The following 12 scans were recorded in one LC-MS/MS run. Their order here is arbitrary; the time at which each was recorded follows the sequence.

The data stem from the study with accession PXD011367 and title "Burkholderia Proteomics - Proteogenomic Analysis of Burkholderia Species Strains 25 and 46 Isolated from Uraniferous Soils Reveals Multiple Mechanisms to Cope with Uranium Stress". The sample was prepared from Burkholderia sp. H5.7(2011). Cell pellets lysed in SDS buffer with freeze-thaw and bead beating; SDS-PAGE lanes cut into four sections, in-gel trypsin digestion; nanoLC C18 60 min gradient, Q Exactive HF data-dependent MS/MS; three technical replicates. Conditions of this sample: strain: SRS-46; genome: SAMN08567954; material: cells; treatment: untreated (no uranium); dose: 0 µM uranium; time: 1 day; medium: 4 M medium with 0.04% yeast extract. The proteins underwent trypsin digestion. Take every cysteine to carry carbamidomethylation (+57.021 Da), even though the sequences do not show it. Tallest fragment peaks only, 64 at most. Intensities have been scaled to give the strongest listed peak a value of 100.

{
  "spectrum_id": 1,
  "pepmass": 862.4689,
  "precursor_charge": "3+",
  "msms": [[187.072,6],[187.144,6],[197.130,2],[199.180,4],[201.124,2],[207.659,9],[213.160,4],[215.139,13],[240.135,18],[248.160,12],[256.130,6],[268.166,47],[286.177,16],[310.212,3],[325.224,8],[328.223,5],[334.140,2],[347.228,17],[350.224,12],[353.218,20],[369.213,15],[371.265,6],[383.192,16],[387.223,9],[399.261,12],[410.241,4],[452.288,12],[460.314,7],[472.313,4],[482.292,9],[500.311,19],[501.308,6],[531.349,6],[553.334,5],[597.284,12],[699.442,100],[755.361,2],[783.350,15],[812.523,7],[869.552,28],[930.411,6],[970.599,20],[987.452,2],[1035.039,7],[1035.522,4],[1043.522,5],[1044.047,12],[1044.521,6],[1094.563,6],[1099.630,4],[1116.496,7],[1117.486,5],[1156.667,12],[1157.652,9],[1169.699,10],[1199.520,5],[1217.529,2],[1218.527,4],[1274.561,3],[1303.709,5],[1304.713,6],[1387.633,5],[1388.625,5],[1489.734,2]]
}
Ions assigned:
248.160	y(2)
347.228	y(3)
460.314	y(4)
531.349	y(5)
699.442	y(7)
350.224	y(7)²⁺
812.523	y(8)
869.552	y(9)
970.599	y(10)
1099.630	y(11)
1156.667	y(12)
1303.709	y(13)
1043.522	y(21)²⁺
286.177	b(3)
399.261	b(4)
500.311	b(5)
1035.039	y(21)-NH3²⁺
268.166	b(3)-H2O
482.292	b(5)-H2O
371.265	a(4)
472.313	a(5)
187.072	internal GE
187.144	internal TI-CO
197.130	internal TI-H2O
201.124	internal VT
213.160	internal IV
215.139	internal TI
240.135	internal PAA
256.130	internal TPG
310.212	internal TII-H2O
328.223	internal TII
334.140	internal GEF
353.218	internal IPAA
369.213	internal ITPG
383.192	internal PGLD
452.288	internal PAAIV
553.334	internal PAAIVT
597.284	internal PGLDVD
1304.713	y(13) iso1
Candidates:
1) ATIITPGLDVDGEFGETGIPAAIVTK | near certain, 99%
RT: 52.5 min

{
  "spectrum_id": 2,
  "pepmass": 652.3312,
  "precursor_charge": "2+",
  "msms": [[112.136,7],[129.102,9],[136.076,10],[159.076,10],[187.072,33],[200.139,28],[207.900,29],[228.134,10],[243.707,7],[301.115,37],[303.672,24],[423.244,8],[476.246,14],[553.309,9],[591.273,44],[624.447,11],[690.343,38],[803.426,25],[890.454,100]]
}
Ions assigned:
476.246	y(5)
591.273	y(6)
690.343	y(7)
803.426	y(8)
890.454	y(9)
187.072	b(2)
301.115	b(3)
129.102	y(1)-H2O
159.076	a(2)
200.139	internal NI-CO
228.134	internal NI
Candidates:
1) GENISLVDGGSQK | near certain, 99%
RT: 29.0 min

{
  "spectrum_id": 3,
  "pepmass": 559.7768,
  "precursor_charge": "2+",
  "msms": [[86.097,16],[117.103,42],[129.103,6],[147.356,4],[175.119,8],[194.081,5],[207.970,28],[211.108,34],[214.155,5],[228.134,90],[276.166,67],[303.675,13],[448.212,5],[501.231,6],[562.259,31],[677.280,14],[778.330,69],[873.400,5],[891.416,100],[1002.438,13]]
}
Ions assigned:
175.119	y(1)
276.166	y(2)
448.212	y(4)
562.259	y(5)
677.280	y(6)
778.330	y(7)
891.416	y(8)
228.134	b(2)
873.400	y(8)-H2O
1002.438	y(9)-NH3
501.231	y(9)-H2O²⁺
211.108	b(2)-NH3
86.097	imm. L/I
Candidates:
1) VQITDNGDTR | near certain, 99%
RT: 22.7 min

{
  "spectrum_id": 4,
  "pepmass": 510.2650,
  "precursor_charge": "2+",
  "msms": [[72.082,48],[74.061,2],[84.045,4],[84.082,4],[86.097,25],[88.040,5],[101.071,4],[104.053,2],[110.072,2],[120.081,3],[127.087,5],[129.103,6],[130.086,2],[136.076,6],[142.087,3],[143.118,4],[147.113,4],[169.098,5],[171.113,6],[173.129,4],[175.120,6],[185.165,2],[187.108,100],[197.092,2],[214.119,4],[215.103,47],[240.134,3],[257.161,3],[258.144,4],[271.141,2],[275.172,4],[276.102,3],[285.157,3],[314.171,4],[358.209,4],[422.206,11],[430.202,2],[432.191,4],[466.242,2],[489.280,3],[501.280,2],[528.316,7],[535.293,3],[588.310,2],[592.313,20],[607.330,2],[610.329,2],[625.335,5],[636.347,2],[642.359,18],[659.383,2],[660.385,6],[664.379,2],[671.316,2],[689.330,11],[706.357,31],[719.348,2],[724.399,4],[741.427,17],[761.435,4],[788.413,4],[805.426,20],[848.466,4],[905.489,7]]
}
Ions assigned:
147.113	y(1)
275.172	y(2)
422.206	y(3)
535.293	y(4)
592.313	y(5)
706.357	y(6)
805.426	y(7)
215.103	b(2)
314.171	b(3)
129.103	y(1)-H2O
130.086	y(1)-NH3
257.161	y(2)-H2O
258.144	y(2)-NH3
358.209	y(3)-CH4SO
528.316	y(5)-CH4SO
642.359	y(6)-CH4SO
689.330	y(6)-NH3
741.427	y(7)-CH4SO
197.092	b(2)-H2O
88.040	a(1)
187.108	a(2)
143.118	internal GL-CO
171.113	internal GL
214.119	internal VN
271.141	internal VNG
276.102	internal M(ox)Q
285.157	internal NGL
432.191	internal NGLM(ox)
72.082	imm. V
84.045	imm. Q-NH3
84.082	imm. K-NH3
86.097	imm. L/I
101.071	imm. Q
104.053	imm. M
Candidates:
1) DVVNGLM(ox)QK | near certain, 99%
RT: 26.5 min

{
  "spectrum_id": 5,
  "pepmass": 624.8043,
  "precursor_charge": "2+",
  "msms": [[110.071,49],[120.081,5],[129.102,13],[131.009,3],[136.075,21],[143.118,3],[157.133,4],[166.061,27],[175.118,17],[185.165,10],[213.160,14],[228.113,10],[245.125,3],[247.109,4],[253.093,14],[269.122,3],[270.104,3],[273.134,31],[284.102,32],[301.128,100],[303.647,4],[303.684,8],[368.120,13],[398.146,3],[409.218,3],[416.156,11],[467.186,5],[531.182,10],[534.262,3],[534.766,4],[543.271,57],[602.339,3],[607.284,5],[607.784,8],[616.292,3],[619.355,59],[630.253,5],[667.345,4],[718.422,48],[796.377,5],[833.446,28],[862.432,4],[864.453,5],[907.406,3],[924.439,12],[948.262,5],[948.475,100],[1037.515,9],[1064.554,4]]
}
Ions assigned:
175.118	y(1)
409.218	y(3)
619.355	y(5)
718.422	y(6)
833.446	y(7)
948.475	y(8)
543.271	y(9)²⁺
301.128	b(2)
416.156	b(3)
531.182	b(4)
630.253	b(5)
245.125	y(2)-NH3
534.262	y(9)-H2O²⁺
398.146	b(3)-H2O
273.134	a(2)
616.292	prec-NH3²⁺
253.093	internal HD
368.120	internal HDD
467.186	internal HDDV
110.071	imm. H
120.081	imm. F
136.075	imm. Y
Candidates:
1) YHDDVPLFSR | near certain, 99%
RT: 37.0 min

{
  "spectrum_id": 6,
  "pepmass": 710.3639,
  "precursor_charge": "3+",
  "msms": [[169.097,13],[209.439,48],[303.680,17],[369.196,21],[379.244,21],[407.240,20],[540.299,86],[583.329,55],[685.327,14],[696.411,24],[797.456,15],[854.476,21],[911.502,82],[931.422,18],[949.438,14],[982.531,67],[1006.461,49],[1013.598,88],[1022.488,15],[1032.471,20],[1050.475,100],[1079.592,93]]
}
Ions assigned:
369.196	y(3)
583.329	y(5)
696.411	y(6)
797.456	y(7)
854.476	y(8)
911.502	y(9)
982.531	y(10)
1079.592	y(11)
540.299	y(11)²⁺
685.327	b(6)
949.438	b(8)
1050.475	b(9)
931.422	b(8)-H2O
1032.471	b(9)-H2O
1022.488	a(9)
169.097	internal PA
Candidates:
1) LNADRDYTTPAGGTLTLHGR | near certain, 99%
RT: 35.8 min

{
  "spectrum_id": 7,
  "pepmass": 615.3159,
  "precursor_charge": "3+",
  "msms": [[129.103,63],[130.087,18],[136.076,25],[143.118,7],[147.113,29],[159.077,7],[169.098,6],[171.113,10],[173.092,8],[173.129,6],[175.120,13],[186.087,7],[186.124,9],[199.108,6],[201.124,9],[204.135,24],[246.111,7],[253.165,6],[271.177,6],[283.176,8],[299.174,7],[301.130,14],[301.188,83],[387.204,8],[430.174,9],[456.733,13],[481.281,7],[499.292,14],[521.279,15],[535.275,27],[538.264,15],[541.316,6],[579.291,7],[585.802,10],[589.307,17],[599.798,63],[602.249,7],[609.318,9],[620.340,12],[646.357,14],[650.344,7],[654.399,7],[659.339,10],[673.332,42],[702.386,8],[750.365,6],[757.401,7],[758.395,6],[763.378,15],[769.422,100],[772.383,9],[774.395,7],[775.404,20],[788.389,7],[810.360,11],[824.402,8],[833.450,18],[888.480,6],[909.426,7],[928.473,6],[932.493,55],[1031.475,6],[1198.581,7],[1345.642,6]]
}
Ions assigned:
147.113	y(1)
204.135	y(2)
301.188	y(3)
499.292	y(5)
646.357	y(6)
775.404	y(7)
456.733	y(8)²⁺
538.264	y(9)²⁺
541.316	b(5)
654.399	b(6)
769.422	b(7)
932.493	b(8)
535.275	b(9)²⁺
1198.581	b(10)
599.798	b(10)²⁺
673.332	b(11)²⁺
772.383	b(13)²⁺
129.103	y(1)-H2O
130.087	y(1)-NH3
186.124	y(2)-H2O
283.176	y(3)-H2O
481.281	y(5)-H2O
253.165	b(2)-NH3
763.378	b(13)-H2O²⁺
609.318	prec-H2O³⁺
171.113	internal PT-CO
199.108	internal PT
301.130	internal YH
430.174	internal YHE
136.076	imm. Y
Candidates:
1) LREAALDYHEFPTPGK | near certain, 99%
Probably co-isolated: GGAIVNVSSIASR, charge 2, m/z 615.85; its peaks: y(1) 175.120, b(3) 186.087, b(4) 299.174, y(6) 620.340, y(8) 833.450
RT: 34.1 min

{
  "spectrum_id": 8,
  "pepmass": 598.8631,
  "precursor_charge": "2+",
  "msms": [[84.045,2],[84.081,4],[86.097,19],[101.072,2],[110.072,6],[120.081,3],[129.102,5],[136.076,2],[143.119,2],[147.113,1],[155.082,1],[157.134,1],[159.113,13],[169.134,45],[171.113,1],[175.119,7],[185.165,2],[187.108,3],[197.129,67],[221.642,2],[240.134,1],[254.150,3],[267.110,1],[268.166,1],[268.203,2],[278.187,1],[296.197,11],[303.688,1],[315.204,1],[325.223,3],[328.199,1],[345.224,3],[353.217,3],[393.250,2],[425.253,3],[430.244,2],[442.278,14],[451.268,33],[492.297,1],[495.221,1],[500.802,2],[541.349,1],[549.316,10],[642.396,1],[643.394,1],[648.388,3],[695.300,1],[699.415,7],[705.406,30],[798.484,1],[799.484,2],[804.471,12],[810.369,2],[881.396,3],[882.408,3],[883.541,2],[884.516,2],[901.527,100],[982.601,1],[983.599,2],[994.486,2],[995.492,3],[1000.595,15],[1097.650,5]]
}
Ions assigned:
175.119	y(1)
345.224	y(3)
492.297	y(4)
549.316	y(5)
648.388	y(6)
705.406	y(7)
804.471	y(8)
901.527	y(9)
451.268	y(9)²⁺
1000.595	y(10)
500.802	y(10)²⁺
1097.650	y(11)
197.129	b(2)
296.197	b(3)
393.250	b(4)
328.199	y(3)-NH3
278.187	b(3)-H2O
169.134	a(2)
268.203	a(3)
143.119	internal GI-CO
171.113	internal GI
254.150	internal PVG
353.217	internal VPVG
86.097	imm. L/I
120.081	imm. F
Candidates:
1) VPVPVGVGFGIR | near certain, 99%
RT: 42.5 min

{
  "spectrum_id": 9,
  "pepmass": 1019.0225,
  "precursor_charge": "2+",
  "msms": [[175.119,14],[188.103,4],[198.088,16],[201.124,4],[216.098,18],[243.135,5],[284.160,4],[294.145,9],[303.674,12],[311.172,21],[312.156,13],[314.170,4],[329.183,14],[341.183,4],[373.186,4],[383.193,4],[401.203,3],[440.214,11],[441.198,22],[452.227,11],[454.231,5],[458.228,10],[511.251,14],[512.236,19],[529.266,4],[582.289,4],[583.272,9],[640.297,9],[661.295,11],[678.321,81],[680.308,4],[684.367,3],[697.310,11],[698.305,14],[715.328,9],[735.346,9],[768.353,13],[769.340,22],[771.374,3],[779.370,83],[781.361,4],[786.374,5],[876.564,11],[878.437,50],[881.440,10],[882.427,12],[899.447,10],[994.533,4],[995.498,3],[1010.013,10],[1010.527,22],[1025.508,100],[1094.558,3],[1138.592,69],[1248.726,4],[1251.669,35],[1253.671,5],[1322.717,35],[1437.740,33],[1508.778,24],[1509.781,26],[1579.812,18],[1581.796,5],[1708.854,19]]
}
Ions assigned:
175.119	y(1)
452.227	y(3)
678.321	y(5)
779.370	y(6)
878.437	y(7)
1025.508	y(8)
1138.592	y(9)
1251.669	y(10)
1322.717	y(11)
1437.740	y(12)
1508.778	y(13)
1579.812	y(14)
1708.854	y(15)
216.098	b(2)
329.183	b(3)
458.228	b(4)
529.266	b(5)
715.328	b(7)
899.447	b(9)
661.295	y(5)-NH3
198.088	b(2)-H2O
311.172	b(3)-H2O
312.156	b(3)-NH3
440.214	b(4)-H2O
441.198	b(4)-NH3
511.251	b(5)-H2O
512.236	b(5)-NH3
582.289	b(6)-H2O
583.272	b(6)-NH3
697.310	b(7)-H2O
698.305	b(7)-NH3
768.353	b(8)-H2O
769.340	b(8)-NH3
881.440	b(9)-H2O
882.427	b(9)-NH3
995.498	b(10)-NH3
188.103	a(2)
1010.013	prec-H2O²⁺
201.124	internal SI
243.135	internal IE
314.170	internal IEA
401.203	internal SIEA
1509.781	y(13) iso1
Candidates:
1) QSIEAADALLFVTPEYNR | near certain, 99%
RT: 51.0 min

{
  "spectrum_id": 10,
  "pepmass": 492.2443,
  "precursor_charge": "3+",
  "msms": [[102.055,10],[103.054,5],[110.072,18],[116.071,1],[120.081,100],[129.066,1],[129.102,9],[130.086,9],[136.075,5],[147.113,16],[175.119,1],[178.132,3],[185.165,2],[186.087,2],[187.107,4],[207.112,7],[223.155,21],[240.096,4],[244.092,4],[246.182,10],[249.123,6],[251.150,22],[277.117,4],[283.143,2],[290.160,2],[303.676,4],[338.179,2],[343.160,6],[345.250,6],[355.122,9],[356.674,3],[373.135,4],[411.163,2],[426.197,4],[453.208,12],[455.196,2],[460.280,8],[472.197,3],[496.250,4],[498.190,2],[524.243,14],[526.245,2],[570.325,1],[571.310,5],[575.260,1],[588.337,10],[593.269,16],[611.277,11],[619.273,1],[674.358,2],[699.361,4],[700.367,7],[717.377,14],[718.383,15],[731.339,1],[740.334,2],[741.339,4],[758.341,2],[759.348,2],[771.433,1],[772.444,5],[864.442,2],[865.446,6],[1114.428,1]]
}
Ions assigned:
147.113	y(1)
246.182	y(2)
345.250	y(3)
460.280	y(4)
588.337	y(5)
717.377	y(6)
864.442	y(7)
251.150	b(2)
338.179	b(3)
453.208	b(4)
524.243	b(5)
611.277	b(6)
758.341	b(7)
129.102	y(1)-H2O
130.086	y(1)-NH3
570.325	y(5)-H2O
571.310	y(5)-NH3
699.361	y(6)-H2O
593.269	b(6)-H2O
740.334	b(7)-H2O
223.155	a(2)
496.250	a(5)
244.092	internal QD
249.123	internal FE-CO
277.117	internal FE
343.160	internal QDV
355.122	internal EQD-H2O
373.135	internal EQD
102.055	imm. E
110.072	imm. H
120.081	imm. F
Candidates:
1) HISDASFEQDVVK | near certain, 99%
RT: 32.6 min

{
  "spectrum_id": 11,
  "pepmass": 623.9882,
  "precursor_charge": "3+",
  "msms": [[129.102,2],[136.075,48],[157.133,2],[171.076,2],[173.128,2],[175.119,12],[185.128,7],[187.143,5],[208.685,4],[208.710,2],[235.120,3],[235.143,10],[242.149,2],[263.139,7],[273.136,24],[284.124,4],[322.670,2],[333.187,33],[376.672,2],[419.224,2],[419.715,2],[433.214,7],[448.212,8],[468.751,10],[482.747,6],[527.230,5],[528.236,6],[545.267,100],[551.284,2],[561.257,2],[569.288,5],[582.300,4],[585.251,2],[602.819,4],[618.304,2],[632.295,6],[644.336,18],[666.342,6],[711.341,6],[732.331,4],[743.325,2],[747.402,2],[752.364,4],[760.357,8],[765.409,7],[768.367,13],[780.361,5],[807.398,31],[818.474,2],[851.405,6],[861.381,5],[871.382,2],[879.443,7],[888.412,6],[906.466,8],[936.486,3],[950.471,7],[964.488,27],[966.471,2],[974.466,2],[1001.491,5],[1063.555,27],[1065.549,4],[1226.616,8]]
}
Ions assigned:
175.119	y(1)
333.187	y(3)
448.212	y(4)
545.267	y(5)
273.136	y(5)²⁺
644.336	y(6)
322.670	y(6)²⁺
807.398	y(7)
906.466	y(8)
185.128	b(2)
582.300	b(5)
711.341	b(6)
768.367	b(7)
433.214	b(8)²⁺
964.488	b(9)
482.747	b(9)²⁺
1063.555	b(10)
1226.616	b(11)
528.236	y(5)-NH3
157.133	a(2)
936.486	a(9)
235.120	internal PH
235.143	internal VY-CO
263.139	internal VY
284.124	internal EGP
136.075	imm. Y
Candidates:
1) IAPHYEGPVVYVPDASR | near certain, 99%
RT: 38.8 min

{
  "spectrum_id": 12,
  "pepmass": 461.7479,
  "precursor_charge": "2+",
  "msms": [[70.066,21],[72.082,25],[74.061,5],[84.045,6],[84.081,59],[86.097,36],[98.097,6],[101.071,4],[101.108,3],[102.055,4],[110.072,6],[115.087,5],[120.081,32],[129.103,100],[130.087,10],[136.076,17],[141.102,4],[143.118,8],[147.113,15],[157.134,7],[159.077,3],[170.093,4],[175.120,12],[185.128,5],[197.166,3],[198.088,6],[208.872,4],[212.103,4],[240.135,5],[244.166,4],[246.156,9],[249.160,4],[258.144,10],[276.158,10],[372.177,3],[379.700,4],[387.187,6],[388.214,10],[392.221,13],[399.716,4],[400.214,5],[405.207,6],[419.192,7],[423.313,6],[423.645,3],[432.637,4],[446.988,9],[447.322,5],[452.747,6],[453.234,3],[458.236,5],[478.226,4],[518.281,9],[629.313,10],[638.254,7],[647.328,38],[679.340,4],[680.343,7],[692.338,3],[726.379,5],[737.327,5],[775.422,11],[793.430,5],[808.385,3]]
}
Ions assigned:
147.113	y(1)
276.158	y(2)
518.281	y(4)
775.422	y(6)
388.214	y(6)²⁺
405.207	b(3)
647.328	b(5)
129.103	y(1)-H2O
130.087	y(1)-NH3
258.144	y(2)-H2O
387.187	y(3)-H2O
629.313	y(5)-H2O
379.700	y(6)-NH3²⁺
452.747	prec-H2O²⁺
453.234	prec-NH3²⁺
372.177	internal ELE
84.045	imm. E-H2O
84.081	imm. K-NH3
86.097	imm. L/I
101.108	imm. K
102.055	imm. E
120.081	imm. F
Candidates:
1) FKELEEK | very likely, 85%
RT: 20.5 min